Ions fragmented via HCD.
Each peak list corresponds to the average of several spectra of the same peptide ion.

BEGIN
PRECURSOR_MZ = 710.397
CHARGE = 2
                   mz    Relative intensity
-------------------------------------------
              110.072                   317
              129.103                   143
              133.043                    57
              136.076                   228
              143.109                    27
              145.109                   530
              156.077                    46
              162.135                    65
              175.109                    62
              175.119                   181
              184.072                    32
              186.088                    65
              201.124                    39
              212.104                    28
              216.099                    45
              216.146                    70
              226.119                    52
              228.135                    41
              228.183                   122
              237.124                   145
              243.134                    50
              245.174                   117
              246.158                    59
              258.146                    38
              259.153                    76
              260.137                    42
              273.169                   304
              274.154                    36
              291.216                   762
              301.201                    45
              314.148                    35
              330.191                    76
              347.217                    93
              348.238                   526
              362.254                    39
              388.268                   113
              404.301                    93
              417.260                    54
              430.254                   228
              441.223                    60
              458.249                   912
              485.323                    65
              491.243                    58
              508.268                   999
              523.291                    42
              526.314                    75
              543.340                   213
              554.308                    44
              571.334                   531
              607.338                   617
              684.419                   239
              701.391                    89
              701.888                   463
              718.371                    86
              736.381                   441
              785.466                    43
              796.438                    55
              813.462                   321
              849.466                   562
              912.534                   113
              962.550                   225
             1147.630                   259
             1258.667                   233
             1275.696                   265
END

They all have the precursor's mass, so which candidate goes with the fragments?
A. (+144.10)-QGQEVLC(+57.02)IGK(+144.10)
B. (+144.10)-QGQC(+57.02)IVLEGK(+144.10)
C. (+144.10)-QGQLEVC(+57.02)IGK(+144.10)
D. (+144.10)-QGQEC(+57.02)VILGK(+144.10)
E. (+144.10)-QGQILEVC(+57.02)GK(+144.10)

Best fit: E
Number of matched b and y ions: 8 for A, 7 for B, 9 for C, 8 for D and 15 for E.

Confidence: 99%
Annotated peaks:
- immonium C(cam), 133.043
- whole tag, 145.109
- int GQ, 186.088
- int LE, 243.134
- a1, 245.174
- b1, 273.169
- y1, 291.216
- b2, 330.191
- y2, 348.238
- a3, 430.254
- b3-NH3, 441.223
- b3, 458.249
- y3-NH3, 491.243
- y3, 508.268
- a4, 543.340
- b4-NH3, 554.308
- b4, 571.334
- y4, 607.338
- b5, 684.419
- precursor-H2O(2+), 701.391
- precursor-NH3(2+), 701.888
- y5-H2O, 718.371
- y5, 736.381
- a6, 785.466
- b6-NH3, 796.438
- b6, 813.462
- y6, 849.466
- b7, 912.534
- y7, 962.550
- y9, 1147.630